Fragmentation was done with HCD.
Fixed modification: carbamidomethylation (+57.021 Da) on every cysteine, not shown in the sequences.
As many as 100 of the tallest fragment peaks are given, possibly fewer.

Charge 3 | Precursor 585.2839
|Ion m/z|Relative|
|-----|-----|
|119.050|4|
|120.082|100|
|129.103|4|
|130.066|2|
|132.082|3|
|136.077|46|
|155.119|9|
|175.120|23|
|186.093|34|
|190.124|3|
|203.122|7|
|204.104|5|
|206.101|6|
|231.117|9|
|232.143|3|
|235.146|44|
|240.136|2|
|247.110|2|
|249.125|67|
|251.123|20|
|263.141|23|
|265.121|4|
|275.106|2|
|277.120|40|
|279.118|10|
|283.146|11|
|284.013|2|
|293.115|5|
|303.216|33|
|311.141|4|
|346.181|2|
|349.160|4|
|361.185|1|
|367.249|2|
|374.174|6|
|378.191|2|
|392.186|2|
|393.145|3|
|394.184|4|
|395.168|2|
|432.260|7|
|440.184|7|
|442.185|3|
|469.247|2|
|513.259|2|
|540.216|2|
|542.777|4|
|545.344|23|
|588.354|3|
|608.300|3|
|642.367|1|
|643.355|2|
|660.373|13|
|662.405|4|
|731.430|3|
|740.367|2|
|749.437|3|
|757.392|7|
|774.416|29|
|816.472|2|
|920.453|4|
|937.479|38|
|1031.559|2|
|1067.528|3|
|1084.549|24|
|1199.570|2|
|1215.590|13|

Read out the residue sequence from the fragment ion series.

The neutral mass calculated from the precursor m/z 585.2839 and charge 3+ is 1752.830 Da.

y series, reading in from the C-terminus, initial value water plus a proton (19.018):
y1 175.120: +156.102 = R
y2 303.216: +128.096 = K
y3 432.260: +129.044 = E
y4 545.344: +113.084 = L/I
y5 660.373: +115.029 = D
y6 774.416: +114.043 = N
y7 937.479: +163.063 = Y
y8 1084.549: +147.070 = F
y9 1215.590: +131.041 = M
Last y ion to MH+: 538.25 = a stretch that the mass alone does not identify

b series | from N-terminus | start H+ (1.007):
b2 277.120: +276.113 = a gap, perhaps E + F
b3 440.184: +163.064 = Y

Given the precursor mass, the b ion at 440.184 and the y ion at 1215.590 break bonds that are 99.07 apart: V

The steps fix <gap 276.113>YVMFYNDLEKR, where a mass stands for residues that they leave open. I and L are not distinguished.

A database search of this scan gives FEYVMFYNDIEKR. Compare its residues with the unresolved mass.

276.113: FE, 276.111 by calculation
Its calculated mass is 1752.818 Da, and the precursor gives 1752.830.

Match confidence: confident
Explained peaks:
m/z 175.120: y1+
m/z 303.216: y2+
m/z 432.260: y3+
m/z 545.344: y4+
m/z 660.373: y5+
m/z 774.416: y6+
m/z 937.479: y7+
m/z 469.247: y7++
m/z 1084.549: y8+
m/z 542.777: y8++
m/z 1215.590: y9+
m/z 608.300: y9++
m/z 277.120: b2+
m/z 440.184: b3+
m/z 642.367: y5-H2O+
m/z 757.392: y6-NH3+
m/z 920.453: y7-NH3+
m/z 1067.528: y8-NH3+
m/z 249.125: a2+
m/z 203.122: int. VM-CO
m/z 231.117: int. VM
m/z 235.146: int. YV-CO
m/z 251.123: int. MF-CO
m/z 263.141: int. YV
m/z 265.121: int. EY-CO
m/z 275.106: int. EY-H2O
m/z 279.118: int. MF
m/z 283.146: int. FY-CO
m/z 293.115: int. EY
m/z 311.141: int. FY
m/z 374.174: int. EYV-H2O
m/z 392.186: int. EYV
m/z 393.145: int. YND
m/z 394.184: int. YVM
m/z 442.185: int. MFY
m/z 540.216: int. FYND
m/z 120.082: immonium F
m/z 136.077: immonium Y